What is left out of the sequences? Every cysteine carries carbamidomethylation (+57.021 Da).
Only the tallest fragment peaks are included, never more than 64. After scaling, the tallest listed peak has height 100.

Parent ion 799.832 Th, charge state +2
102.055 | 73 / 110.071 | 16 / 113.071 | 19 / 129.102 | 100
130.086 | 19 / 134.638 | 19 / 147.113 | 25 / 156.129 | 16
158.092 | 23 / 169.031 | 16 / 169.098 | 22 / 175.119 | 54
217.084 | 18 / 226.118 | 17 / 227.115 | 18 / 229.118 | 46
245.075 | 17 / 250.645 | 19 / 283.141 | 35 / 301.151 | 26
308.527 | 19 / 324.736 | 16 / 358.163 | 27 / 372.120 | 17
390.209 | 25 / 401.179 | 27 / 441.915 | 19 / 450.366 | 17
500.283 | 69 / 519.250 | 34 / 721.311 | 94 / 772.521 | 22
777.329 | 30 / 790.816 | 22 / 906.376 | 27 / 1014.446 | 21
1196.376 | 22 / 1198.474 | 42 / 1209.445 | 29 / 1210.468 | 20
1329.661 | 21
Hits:
1. [Formyl]-ESRYEEEEEQSR (confidence 80%)
Fragment assignments:
102.055 immonium E
158.092 y1-NH3
175.119 y1
217.084 a2
245.075 b2
390.209 y3
401.179 b3
519.250 y4
721.311 y11++
777.329 y6
790.816 prec-H2O++
906.376 y7
1198.474 y9
1209.445 b9

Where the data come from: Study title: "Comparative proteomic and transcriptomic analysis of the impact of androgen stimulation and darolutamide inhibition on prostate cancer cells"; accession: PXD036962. The biological material was derived from Homo sapiens. The sample: strain: VCaP; material: prostate cancer cell line. Digest: trypsin. Fragment spectra were generated by HCD and measured on Q Exactive Plus.